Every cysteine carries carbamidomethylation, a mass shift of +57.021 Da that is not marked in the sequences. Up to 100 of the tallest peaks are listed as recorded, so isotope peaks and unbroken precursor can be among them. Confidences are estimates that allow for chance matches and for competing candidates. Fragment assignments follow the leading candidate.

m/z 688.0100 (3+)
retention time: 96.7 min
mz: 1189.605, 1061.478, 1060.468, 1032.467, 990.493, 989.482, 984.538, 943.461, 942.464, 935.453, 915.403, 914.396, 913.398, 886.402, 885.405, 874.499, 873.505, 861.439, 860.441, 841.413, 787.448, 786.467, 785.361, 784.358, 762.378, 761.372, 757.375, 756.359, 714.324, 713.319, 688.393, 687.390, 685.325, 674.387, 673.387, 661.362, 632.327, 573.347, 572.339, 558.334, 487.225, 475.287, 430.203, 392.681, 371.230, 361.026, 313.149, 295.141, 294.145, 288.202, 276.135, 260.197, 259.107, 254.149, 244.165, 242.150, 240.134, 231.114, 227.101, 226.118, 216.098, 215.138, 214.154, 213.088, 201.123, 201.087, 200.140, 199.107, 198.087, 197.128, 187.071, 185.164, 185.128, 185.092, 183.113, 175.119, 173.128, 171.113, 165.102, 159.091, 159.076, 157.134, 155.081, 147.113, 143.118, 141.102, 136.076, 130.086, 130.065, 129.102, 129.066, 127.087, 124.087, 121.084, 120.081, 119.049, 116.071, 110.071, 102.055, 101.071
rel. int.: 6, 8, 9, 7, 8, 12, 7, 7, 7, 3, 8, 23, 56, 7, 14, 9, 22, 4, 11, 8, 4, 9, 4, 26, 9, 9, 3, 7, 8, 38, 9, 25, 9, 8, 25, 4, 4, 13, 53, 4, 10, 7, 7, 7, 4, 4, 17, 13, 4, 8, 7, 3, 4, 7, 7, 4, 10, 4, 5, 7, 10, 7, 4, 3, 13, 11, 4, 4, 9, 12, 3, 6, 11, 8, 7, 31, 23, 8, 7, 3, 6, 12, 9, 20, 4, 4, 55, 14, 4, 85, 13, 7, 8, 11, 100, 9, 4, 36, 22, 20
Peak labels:
147.113  y1 +K
260.197  y2 +I
475.287  y4 +SQ
572.339  y5 +P
673.387  y6 +T
786.467  y7 +L
873.505  y8 +S
430.203  b4
487.225  b5 +G
713.319  b7 +PE
784.358  b8 +A
392.681  b8(2+)
913.398  b9 +E
1060.468  b10 +F
129.102  y1-H2O
130.086  y1-NH3
371.230  y3-NH3
984.538  y9-H2O
685.325  a7
756.359  a8
885.405  a9
1032.467  a10
295.141  internal PSQ-H2O
313.149  internal PSQ
101.071  immonium Q
102.055  immonium E
120.081  immonium F
121.084  immonium F+i
573.347  y5+i
674.387  y6+i
714.324  b7+i
785.361  b8+i
886.402  a9+i
914.396  b9+i
915.403  b9+2i
1061.478  b10+i
Sequences that fit:
  SRGEGPEAEFQ[+0.9840]SLTPSQIK | tentative, 60%
  SRGEGPEAEFQSLTPSQIK as its M+1 isotope | speculative, 35%
The extra dalton could be deamidation or an isotope peak.
Taxon: Homo sapiens | Measured neutral mass: 2061.008 Da

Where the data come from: The origin of the sample is Homo sapiens. Experimental condition: material: primary fibroblasts; treatment: untreated control; extract: nuclear protein fraction; method: LC-MS/MS Q Exactive, data-dependent, label-free. Proteins were subjected to digestion with trypsin. Fragment ions were generated by HCD.